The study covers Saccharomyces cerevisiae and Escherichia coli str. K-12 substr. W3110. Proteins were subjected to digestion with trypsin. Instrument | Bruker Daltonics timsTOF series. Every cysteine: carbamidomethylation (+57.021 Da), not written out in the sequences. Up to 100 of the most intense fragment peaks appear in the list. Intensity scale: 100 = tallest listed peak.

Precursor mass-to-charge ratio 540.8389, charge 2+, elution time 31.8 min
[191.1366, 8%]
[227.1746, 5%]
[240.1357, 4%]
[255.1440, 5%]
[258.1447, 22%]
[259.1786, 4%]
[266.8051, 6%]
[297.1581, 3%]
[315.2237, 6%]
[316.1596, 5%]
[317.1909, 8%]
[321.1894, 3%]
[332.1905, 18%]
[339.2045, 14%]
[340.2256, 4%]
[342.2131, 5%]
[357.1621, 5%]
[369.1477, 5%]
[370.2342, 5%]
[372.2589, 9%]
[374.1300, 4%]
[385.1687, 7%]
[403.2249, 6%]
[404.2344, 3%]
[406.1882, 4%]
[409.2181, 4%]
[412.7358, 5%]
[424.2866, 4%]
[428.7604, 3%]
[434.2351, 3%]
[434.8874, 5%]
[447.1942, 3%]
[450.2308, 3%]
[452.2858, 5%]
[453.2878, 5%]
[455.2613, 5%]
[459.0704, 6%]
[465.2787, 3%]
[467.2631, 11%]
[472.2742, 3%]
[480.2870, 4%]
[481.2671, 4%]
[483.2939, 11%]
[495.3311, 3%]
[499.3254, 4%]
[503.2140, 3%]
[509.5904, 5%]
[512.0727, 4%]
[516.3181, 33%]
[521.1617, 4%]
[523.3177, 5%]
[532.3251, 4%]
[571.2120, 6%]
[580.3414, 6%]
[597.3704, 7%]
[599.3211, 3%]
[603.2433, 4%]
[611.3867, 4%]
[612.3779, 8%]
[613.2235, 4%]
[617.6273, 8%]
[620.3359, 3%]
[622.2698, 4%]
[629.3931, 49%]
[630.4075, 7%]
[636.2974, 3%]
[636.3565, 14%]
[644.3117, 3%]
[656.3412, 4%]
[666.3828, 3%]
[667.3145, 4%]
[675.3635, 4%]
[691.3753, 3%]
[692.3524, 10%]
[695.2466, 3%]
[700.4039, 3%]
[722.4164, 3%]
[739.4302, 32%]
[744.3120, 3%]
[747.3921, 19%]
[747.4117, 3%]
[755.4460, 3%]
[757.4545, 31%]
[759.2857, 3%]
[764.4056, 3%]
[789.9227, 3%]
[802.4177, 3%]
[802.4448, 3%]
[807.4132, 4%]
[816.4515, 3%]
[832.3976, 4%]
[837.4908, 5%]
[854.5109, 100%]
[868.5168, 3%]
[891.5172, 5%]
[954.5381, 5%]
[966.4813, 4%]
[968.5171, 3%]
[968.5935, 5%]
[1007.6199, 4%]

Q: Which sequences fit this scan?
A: ILPQLLAGQK
Estimated probability: 99%

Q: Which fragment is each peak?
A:
b2	227.17
y2-NH3	258.14
y3	332.19
LPQ internal	339.20
y4	403.22
b4	452.29
y5	516.32
precursor-NH3 2+	532.33
PQLLAG internal	580.34
y6-NH3	612.38
y6	629.39
y7	757.45
y8-NH3	837.49
y8	854.51